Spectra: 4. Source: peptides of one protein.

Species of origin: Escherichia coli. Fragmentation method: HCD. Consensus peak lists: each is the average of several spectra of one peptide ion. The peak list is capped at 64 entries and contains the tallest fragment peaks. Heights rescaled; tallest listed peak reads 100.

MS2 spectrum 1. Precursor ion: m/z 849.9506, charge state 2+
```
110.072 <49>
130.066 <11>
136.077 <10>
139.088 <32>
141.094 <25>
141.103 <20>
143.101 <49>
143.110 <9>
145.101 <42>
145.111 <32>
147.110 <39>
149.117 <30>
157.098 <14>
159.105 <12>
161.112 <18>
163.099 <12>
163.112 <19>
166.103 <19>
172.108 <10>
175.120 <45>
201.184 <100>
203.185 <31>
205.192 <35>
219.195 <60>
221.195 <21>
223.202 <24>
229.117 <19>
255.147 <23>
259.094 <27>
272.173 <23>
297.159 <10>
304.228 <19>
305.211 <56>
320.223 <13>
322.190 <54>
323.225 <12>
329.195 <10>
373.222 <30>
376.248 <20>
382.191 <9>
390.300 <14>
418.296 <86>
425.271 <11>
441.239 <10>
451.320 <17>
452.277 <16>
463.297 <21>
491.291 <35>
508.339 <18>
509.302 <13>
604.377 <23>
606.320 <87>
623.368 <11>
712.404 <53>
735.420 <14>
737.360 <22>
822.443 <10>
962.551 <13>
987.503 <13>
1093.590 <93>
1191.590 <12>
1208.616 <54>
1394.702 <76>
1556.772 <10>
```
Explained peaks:
175.120 → y(1)+
272.173 → y(2)+
373.222 → y(3)+
712.404 → y(6)+
962.551 → y(8)+
1093.590 → y(9)+
1208.616 → y(10)+
491.291 → b(1)+
606.320 → b(2)+
737.360 → b(3)+
987.503 → b(5)+
255.147 → y(2)-NH3+
1191.590 → y(10)-NH3+
463.297 → a(1)+
382.191 → internal MLH
441.239 → internal PLET
110.072 → imm. H
305.211 → cleaved tag
Best match: [+304.2054]-WN[+0.9840]MLHPLETPR [confident, 99%]

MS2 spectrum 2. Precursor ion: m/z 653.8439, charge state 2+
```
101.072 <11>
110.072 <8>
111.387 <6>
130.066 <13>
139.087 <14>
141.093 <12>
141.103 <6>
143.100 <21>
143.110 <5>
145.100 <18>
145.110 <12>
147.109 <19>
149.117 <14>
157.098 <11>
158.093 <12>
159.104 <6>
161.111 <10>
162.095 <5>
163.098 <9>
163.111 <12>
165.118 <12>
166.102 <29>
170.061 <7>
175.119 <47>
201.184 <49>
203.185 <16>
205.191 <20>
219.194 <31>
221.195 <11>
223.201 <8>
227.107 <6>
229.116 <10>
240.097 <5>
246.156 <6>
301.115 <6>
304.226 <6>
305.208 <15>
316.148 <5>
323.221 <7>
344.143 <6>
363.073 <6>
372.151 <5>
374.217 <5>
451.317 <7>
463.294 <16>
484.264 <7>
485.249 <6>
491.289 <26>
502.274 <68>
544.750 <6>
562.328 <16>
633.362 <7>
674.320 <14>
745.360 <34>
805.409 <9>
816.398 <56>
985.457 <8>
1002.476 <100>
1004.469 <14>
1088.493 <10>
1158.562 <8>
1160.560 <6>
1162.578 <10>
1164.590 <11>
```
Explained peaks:
175.119 → y(1)+
246.156 → y(2)+
374.217 → y(3)+
502.274 → y(4)+
674.320 → y(6)+
745.360 → y(7)+
816.398 → y(8)+
491.289 → b(1)+
562.328 → b(2)+
633.362 → b(3)+
805.409 → b(5)+
158.093 → y(1)-NH3+
484.264 → y(4)-H2O+
485.249 → y(4)-NH3+
463.294 → a(1)+
301.115 → internal GDQ
372.151 → internal DQQ
101.072 → imm. Q
305.208 → cleaved tag
Best match: [+304.2054]-WAAGDQQAR [confident, 99%]

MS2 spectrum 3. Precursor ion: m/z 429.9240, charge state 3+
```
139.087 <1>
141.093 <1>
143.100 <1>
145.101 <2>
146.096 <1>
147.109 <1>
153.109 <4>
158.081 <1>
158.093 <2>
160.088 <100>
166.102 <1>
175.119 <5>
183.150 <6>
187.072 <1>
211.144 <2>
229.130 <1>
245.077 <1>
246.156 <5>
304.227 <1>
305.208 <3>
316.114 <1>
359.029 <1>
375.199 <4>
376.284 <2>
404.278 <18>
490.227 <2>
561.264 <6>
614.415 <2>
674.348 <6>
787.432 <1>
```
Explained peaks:
175.119 → y(1)+
246.156 → y(2)+
375.199 → y(3)+
490.227 → y(4)+
561.264 → y(5)+
674.348 → y(6)+
787.432 → y(7)+
404.278 → b(1)+
614.415 → b(3)+
158.093 → y(1)-NH3+
229.130 → y(2)-NH3+
376.284 → a(1)+
316.114 → internal ADE
305.208 → cleaved tag
Best match: [+304.2054]-VPIIADEAR [confident, 99%]

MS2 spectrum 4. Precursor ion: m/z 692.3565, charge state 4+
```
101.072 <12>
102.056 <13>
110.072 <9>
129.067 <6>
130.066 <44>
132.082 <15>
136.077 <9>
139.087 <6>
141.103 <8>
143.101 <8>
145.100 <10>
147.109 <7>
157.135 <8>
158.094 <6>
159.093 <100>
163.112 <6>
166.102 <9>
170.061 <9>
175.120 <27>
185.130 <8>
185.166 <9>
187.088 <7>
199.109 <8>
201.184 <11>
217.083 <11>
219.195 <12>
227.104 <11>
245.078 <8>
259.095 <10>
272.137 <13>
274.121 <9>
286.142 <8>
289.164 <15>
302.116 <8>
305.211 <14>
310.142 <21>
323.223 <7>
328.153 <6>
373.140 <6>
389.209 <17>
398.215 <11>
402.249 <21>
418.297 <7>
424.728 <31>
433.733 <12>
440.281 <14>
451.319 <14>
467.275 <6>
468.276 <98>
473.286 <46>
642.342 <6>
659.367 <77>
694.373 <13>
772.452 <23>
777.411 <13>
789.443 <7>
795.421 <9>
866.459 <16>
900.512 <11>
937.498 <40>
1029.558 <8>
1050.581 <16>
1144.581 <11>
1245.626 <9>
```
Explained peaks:
175.120 → y(1)+
289.164 → y(2)+
402.249 → y(3)+
473.286 → y(4)+
659.367 → y(5)+
772.452 → y(6)+
900.512 → y(7)+
1029.558 → y(8)+
1144.581 → y(9)+
1245.626 → y(10)+
468.276 → b(1)+
694.373 → b(3)+
795.421 → b(4)+
866.459 → b(5)+
937.498 → b(6)+
1050.581 → b(7)+
158.094 → y(1)-NH3+
272.137 → y(2)-NH3+
642.342 → y(5)-NH3+
777.411 → b(4)-H2O+
440.281 → a(1)+
157.135 → internal AL-CO
185.130 → internal AL
199.109 → internal PE-CO
217.083 → internal TD
227.104 → internal PE
245.078 → internal DE
274.121 → internal DW-CO
286.142 → internal VAD
302.116 → internal DW
310.142 → internal PET-H2O
328.153 → internal PET
373.140 → internal DEQ
101.072 → imm. Q
102.056 → imm. E
136.077 → imm. Y
159.093 → imm. W
305.211 → cleaved tag
Best match: [+304.2054]-YPETAALVADWTDEQIWALNR [confident, 99%]

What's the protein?
Pyruvate dehydrogenase E1 component (aceE, P0AFG8).

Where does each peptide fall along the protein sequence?
YPETAALVADWTDEQIWALNR (342-362), VPIIADEAR (517-525), WAAGDQQAR (613-621), WNMLHPLETPR (775-785).

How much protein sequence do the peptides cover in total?
6% (50 of 887 residues).